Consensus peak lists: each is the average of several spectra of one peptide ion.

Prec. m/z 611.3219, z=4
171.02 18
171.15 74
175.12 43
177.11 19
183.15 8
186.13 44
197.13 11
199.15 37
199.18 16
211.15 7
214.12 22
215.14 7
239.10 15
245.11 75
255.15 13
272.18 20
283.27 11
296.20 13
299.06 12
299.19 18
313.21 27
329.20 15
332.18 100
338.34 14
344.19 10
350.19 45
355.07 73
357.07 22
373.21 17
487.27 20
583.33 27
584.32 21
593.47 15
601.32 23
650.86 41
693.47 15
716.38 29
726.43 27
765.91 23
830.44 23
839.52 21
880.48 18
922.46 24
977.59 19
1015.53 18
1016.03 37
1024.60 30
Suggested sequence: VVN[Deamidated]VGDVVEVMVLDIDEERRR, probability 0.99
Modified residues: deamidation on N3
Formula: C103H176N30O36S
Theoretical neutral mass: 2441.2584 Da
Matched intensity: 33%
Source protein: Small ribosomal subunit protein bS1 (rpsA, P0AG67)
Residues: 321-341
Order not fixed by the main ion series: N3-V4, G5-V8, L13-D14, I15-D16, E17-R20
Peak identities: a2 (171.15), y1 (175.12), b2 (199.15), y2-H2O (313.21), y5^2+ (373.21), y7^2+ (487.27), y9^2+ (601.32), y10^2+ (650.86), y11^2+ (716.38), y12^2+ (765.91), y13^2+ (830.44), y17^2+ (1015.53), y17^2+ M+1 (1016.03)

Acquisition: Sample: Escherichia coli. Fragmentation method: HCD.